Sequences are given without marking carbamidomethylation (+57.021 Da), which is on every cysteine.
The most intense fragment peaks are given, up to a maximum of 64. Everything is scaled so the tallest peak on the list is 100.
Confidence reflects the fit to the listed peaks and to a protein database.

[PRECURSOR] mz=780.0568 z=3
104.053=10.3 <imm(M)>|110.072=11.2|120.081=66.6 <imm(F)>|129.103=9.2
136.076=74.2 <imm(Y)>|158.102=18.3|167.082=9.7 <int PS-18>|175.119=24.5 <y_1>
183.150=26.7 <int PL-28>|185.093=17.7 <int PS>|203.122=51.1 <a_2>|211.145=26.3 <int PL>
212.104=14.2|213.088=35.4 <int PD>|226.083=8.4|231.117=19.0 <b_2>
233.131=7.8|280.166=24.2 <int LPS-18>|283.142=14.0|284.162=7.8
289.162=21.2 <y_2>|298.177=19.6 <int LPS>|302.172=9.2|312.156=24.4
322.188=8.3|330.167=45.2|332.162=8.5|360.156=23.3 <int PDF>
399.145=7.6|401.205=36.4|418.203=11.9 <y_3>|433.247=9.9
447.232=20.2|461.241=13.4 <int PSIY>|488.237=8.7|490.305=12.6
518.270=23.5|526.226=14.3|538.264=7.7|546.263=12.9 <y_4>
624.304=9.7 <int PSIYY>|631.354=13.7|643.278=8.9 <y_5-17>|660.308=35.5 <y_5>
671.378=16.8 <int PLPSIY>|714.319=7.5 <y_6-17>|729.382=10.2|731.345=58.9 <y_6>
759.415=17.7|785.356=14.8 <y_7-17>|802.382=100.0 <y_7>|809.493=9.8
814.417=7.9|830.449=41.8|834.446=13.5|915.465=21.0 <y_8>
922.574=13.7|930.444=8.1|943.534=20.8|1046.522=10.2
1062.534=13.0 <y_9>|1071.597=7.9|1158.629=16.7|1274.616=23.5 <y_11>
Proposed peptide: MVPLPSIYYPDFIAANQENR (confidence 99%)
Mods: none
Mass error: +0.9 ppm
Cleavages seen: 11 of 19
Source protein: inositol-3-phosphate synthase (inl, Q1K6Y9)
Position in protein: 192-211
Protein's organism: Neurospora crassa
Neutral mass: 2337.149 Da

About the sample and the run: Source organism: Neurospora crassa. Experimental condition: strain: FGSC 2489; genotype: wild type; medium: Vogel's salts, pre-grown on 2% sucrose; treatment: cellobiose; dose: 0.5%; time: 2 minute. Protease for the digest: trypsin. Analysis was carried out on Q Exactive.